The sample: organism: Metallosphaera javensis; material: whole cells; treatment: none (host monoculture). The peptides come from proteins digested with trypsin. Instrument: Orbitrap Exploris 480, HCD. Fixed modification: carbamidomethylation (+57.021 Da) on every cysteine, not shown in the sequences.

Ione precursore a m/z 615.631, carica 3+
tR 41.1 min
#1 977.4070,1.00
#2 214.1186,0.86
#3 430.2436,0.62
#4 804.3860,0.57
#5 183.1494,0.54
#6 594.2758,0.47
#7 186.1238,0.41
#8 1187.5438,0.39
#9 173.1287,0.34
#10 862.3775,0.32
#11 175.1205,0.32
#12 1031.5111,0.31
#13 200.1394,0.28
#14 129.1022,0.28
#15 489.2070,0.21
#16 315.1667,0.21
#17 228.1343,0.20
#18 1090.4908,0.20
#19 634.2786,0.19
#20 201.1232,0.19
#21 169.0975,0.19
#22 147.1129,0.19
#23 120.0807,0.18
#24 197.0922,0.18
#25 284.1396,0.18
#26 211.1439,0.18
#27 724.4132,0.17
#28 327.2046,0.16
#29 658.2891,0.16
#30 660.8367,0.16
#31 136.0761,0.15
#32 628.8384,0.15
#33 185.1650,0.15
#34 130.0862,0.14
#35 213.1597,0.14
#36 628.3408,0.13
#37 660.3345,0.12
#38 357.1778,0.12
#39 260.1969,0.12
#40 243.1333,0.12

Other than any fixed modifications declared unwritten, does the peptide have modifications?
Modifications to report: none.

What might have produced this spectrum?
VNLETTPIDGFSGHSDR (high, 99%)

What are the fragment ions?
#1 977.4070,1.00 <y9>
#2 214.1186,0.86 <b2>
#3 430.2436,0.62 <?>
#4 804.3860,0.57 <?>
#5 183.1494,0.54 <int. PI-CO>
#6 594.2758,0.47 <y11^2+>
#7 186.1238,0.41 <a2>
#8 1187.5438,0.39 <y11>
#9 173.1287,0.34 <?>
#10 862.3775,0.32 <y8>
#11 175.1205,0.32 <y1>
#12 1031.5111,0.31 <?>
#13 200.1394,0.28 <int. NL-CO>
#14 129.1022,0.28 <?>
#15 489.2070,0.21 <y9^2+>
#16 315.1667,0.21 <?>
#17 228.1343,0.20 <int. NL>
#18 1090.4908,0.20 <y10>
#19 634.2786,0.19 <?>
#20 201.1232,0.19 <?>
#21 169.0975,0.19 <?>
#22 147.1129,0.19 <?>
#23 120.0807,0.18 <immonium F>
#24 197.0922,0.18 <b2-NH3>
#25 284.1396,0.18 <?>
#26 211.1439,0.18 <int. PI>
#27 724.4132,0.17 <?>
#28 327.2046,0.16 <b3>
#29 658.2891,0.16 <y6>
#30 660.8367,0.16 <?>
#31 136.0761,0.15 <?>
#32 628.8384,0.15 <?>
#33 185.1650,0.15 <?>
#34 130.0862,0.14 <?>
#35 213.1597,0.14 <?>
#36 628.3408,0.13 <?>
#37 660.3345,0.12 <?>
#38 357.1778,0.12 <int. NLE>
#39 260.1969,0.12 <?>
#40 243.1333,0.12 <int. LE>

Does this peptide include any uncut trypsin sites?
Missed cleavages: none.

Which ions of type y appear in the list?
y1, y6, y8, y9, y10 and y11.

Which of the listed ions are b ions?
b2 and b3.

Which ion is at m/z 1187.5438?
m/z 1187.5438 is labelled y11, which refers to the last 11 residues (PIDGFSGHSDR), charge 1+.